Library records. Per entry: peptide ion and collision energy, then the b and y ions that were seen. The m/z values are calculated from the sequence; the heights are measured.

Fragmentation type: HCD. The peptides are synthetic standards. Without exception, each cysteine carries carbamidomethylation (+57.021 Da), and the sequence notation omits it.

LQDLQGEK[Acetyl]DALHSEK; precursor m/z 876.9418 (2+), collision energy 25
147.113,50 y1;
242.150,350 b2;
357.177,650 b3;
363.187,320 y3;
470.261,220 b4;
500.246,240 y4;
598.320,220 b5;
613.330,100 y5;
684.367,270 y6;
698.857,250 y12++;
756.370,760 y13++;
799.394,260 y7;
803.889,90 b14++;
820.400,90 y14++;
969.500,330 y8;
1069.516,80 b9;
1098.543,100 y9;
1155.564,1000 y10;
1283.623,410 y11;
1390.696,180 b12;
1396.707,60 y12;
1511.734,380 y13

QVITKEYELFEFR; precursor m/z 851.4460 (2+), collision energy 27
175.119,80 y1;
228.134,600 b2;
322.187,330 y2;
341.218,320 b3;
442.266,80 b4;
451.230,70 y3;
570.361,60 b5;
598.298,180 y4;
630.817,150 y9++;
681.340,370 y10++;
699.404,140 b6;
711.382,320 y5;
737.882,450 y11++;
787.417,210 y12++;
840.425,220 y6;
1003.488,700 y7;
1104.594,40 b9;
1132.531,1000 y8;
1260.626,370 y9;
1361.674,630 y10;
1474.758,320 y11

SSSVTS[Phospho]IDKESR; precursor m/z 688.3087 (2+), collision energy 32
175.071,220 b2;
175.119,180 y1;
262.103,470 b3;
262.151,1000 y2;
361.172,140 b4;
391.194,290 y3;
457.703,100 y7++;
462.219,170 b5;
508.226,120 y8++;
519.289,710 y4;
557.761,280 y9++;
601.277,550 y10++;
634.315,820 y5;
644.793,180 y11++;
747.400,440 y6;
914.398,290 y7;
1015.446,320 y8;
1114.466,140 b10;
1201.546,60 y10

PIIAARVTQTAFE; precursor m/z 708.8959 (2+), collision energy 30
148.060,220 y1;
211.144,790 b2;
295.129,1000 y2;
324.228,210 b3;
366.166,50 y3;
395.265,90 b4;
411.763,20 b8++;
466.302,20 b5;
467.214,40 y4;
475.793,210 b9++;
526.317,610 b10++;
561.835,170 b11++;
595.272,20 y5;
622.404,80 b6;
635.369,20 b12++;
721.472,100 b7;
822.520,120 b8;
950.578,190 b9;
1022.527,120 y9;
1051.626,160 b10;
1093.564,260 y10;
1122.663,620 b11;
1206.648,440 y11;
1269.731,60 b12;
1319.732,50 y12

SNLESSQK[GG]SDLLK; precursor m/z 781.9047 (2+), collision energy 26
147.113,290 y1;
202.082,570 b2;
260.197,170 y2;
315.166,390 b3;
373.281,90 y3;
444.209,240 b4;
488.308,70 y4;
560.304,100 y9++;
575.340,230 y5;
624.825,130 y10++;
681.367,480 y11++;
738.389,140 y12++;
817.478,260 y6;
945.536,140 y7;
988.469,110 b8;
1032.568,420 y8;
1119.600,1000 y9;
1248.643,660 y10;
1303.612,110 b11;
1361.727,130 y11;
1416.697,140 b12

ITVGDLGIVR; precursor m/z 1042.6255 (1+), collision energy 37
175.119,510 y1;
215.139,100 b2;
274.187,90 y2;
444.293,70 y4;
486.256,140 b5;
557.377,1000 y5;
656.361,120 b7

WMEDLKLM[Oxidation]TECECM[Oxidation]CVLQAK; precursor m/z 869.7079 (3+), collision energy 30
147.113,355 y1;
218.150,807 y2;
318.127,468 b2;
346.208,693 y3;
447.170,194 b3;
459.293,1000 y4;
513.232,226 y8++;
558.361,242 y5;
562.197,113 b4;
647.296,97 b10++;
657.769,113 y10++;
675.281,113 b5;
718.392,516 y6;
865.427,355 y7;
966.921,210 y15++;
1023.464,290 y16++;
1025.458,629 y8;
1063.495,210 b8;
1080.977,258 y17++;
1145.498,758 y18++;
1154.500,371 y9;
1164.543,113 b9;
1211.018,468 y19++;
1314.531,484 y10;
1544.621,177 y12;
1582.659,97 b12

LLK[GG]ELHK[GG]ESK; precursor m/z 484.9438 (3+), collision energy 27
147.113,20 y1;
227.175,90 b2;
234.145,70 y2;
363.187,20 y3;
371.696,40 y5++;
424.753,10 b6++;
428.238,110 y6++;
469.313,20 b3;
492.759,50 y7++;
598.356,30 b4;
605.325,110 y4;
610.343,30 b8++;
613.828,1000 y8++;
653.859,10 b9++;
670.370,550 y9++;
742.384,40 y5;
855.468,30 y6;
984.511,30 y7

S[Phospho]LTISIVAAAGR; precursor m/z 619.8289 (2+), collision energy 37
175.119,70 y1;
232.140,30 y2;
281.090,70 b2;
303.178,60 y3;
374.215,90 y4;
382.137,90 b3;
445.252,180 y5;
544.320,310 y6;
657.404,200 y7;
744.436,1000 y8;
857.520,280 y9;
958.568,100 y10

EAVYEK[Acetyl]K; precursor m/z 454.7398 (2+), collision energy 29
147.113,310 y1;
201.087,200 b2;
300.155,90 b3;
305.166,140 y4++;
317.218,550 y2;
354.700,30 y5++;
446.261,370 y3;
463.219,140 b4;
609.324,1000 y4;
708.393,240 y5;
779.430,30 y6

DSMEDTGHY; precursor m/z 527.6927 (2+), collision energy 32
182.081,160 y1;
203.066,340 b2;
319.140,390 y2;
334.107,40 b3;
376.162,180 y3;
426.663,70 y7++;
477.209,330 y4;
592.236,660 y5;
721.279,1000 y6;
852.319,450 y7

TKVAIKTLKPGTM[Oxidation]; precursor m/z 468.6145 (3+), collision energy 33
166.053,270 y1;
230.150,370 b2;
267.101,70 y2;
321.221,20 b6++;
324.122,20 y3;
329.218,160 b3;
371.745,30 b7++;
382.205,20 y7++;
400.255,180 b4;
421.175,1000 y4;
446.252,200 y8++;
492.334,10 b9++;
502.794,60 y9++;
513.340,260 b5;
538.313,140 y10++;
549.270,310 y5;
569.371,10 b11++;
587.847,440 y11++;
619.895,50 b12++;
641.434,50 b6;
651.894,90 y12++;
662.354,250 y6;
763.402,370 y7;
891.497,120 y8;
1004.581,10 y9

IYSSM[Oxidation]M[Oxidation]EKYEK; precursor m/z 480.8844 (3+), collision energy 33
147.113,616 y1;
276.155,219 y2;
277.155,247 b2;
422.199,41 y6++;
439.219,247 y3;
495.717,233 y7++;
539.233,370 y8++;
567.314,205 y4;
582.749,1000 y9++;
583.249,507 b9++;
664.281,425 y10++;
696.356,137 y5;
843.392,192 y6;
990.427,82 y7;
1077.459,82 y8;
1164.491,41 y9